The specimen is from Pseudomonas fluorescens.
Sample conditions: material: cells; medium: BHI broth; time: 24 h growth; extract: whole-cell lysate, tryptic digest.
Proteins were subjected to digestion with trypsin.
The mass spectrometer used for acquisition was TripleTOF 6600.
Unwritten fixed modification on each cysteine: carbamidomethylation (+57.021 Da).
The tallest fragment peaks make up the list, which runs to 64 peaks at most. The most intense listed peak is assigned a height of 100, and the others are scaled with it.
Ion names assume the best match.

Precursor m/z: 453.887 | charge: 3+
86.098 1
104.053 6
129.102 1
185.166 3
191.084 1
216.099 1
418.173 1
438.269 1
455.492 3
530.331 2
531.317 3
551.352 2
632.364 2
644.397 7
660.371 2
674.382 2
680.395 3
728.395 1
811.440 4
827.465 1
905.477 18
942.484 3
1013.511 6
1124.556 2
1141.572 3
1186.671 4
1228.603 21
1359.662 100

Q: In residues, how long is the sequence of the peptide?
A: The peptide has 11 residues.

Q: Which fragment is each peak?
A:
y3+ 438.269
y4+ 551.352
y5+ 680.395
y6+ 811.440
y8+ 1013.511
y9+ 1141.572
y10+ 1228.603
b4+ 418.173
y1-H2O+ 129.102
a2+ 191.084
imm(L/I) 86.098
imm(M) 104.053

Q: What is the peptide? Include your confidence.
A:
1) MSQAMMELYKK 99%